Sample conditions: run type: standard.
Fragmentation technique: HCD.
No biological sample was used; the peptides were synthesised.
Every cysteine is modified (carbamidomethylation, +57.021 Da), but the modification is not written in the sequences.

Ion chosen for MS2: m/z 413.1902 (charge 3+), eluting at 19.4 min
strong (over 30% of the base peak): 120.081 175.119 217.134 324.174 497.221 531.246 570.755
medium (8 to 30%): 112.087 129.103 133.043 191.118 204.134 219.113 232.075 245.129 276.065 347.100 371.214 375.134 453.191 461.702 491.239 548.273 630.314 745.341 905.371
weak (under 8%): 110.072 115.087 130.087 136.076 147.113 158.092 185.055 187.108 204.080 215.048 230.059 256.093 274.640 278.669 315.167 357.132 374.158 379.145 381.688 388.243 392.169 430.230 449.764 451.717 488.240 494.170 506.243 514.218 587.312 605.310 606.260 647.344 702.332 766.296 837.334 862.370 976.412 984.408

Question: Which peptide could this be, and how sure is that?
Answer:
- PFACDVCGRR	99%

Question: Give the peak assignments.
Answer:
120.081 → immonium F
324.174 → y5++
217.134 → a2+
175.119 → y1+
497.221 → y8++
531.246 → y4-NH3+
570.755 → y9++
191.118 → int(FA-CO)
133.043 → immonium C(cam)
276.065 → int(CD)
745.341 → y6-NH3+
630.314 → y5-NH3+
461.702 → y7++
371.214 → y3-NH3+
347.100 → int(ACD)
905.371 → y7-NH3+
112.087 → immonium R-NH3
219.113 → int(FA)
245.129 → b2+
232.075 → int(AC)
375.134 → int(CDV)
548.273 → y4+
453.191 → y7-NH3++
381.688 → y6++
204.080 → int(AC-CO)
274.640 → y4++
976.412 → y8-NH3+
158.092 → y1-NH3+
388.243 → y3+
647.344 → y5+
494.170 → int(FACD)
374.158 → int(CGR)
379.145 → int(FAC)

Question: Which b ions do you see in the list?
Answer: b2.

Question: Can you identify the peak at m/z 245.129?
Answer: That's b2+ at m/z 245.129, in other words the first 2 residues (PF), charge 1+.

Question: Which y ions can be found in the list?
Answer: y1, y3, y4, y5, y6, y7, y8 and y9.